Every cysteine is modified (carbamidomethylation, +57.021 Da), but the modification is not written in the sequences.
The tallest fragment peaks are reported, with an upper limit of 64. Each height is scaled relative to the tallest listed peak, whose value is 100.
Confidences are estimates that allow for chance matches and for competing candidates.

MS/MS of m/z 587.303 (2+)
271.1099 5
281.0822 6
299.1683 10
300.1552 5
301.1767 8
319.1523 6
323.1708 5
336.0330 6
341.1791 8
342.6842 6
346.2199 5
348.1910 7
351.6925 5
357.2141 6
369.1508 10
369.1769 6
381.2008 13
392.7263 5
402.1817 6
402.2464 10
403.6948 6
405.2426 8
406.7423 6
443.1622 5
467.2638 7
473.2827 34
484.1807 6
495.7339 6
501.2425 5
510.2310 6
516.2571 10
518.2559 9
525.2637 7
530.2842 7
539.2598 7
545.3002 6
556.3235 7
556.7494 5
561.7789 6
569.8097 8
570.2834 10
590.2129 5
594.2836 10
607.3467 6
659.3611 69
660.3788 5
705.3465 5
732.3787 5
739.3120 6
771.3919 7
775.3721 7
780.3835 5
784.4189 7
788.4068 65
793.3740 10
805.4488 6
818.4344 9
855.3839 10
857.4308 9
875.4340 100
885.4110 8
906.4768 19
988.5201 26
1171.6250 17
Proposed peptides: {"ANLSEWANIR": "99%"}
PTMs: none
Chemical formula: C51H80N16O16
Intensity explained: 45%
Bonds covered: 6 of 9
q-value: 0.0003
Protein match: Enantioselective peptide amidase (CCNA_02558, A0A0H3C9E2)
Location: 156-165
Taxon: Caulobacter vibrioides
Order not shown by the fragments: A1-N2, N8-R10
Peaks accounted for: 299.1683 b3; 369.1769 b4-NH3; 402.2464 y3; 473.2827 y4; 659.3611 y5; 788.4068 y6; 857.4308 y7-H2O; 875.4340 y7; 988.5201 y8

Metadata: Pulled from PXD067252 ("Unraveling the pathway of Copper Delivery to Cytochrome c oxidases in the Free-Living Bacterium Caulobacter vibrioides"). Organism: Caulobacter vibrioides NA1000. The peptides come from proteins digested with trypsin. Acquisition instrument: timsTOF Pro.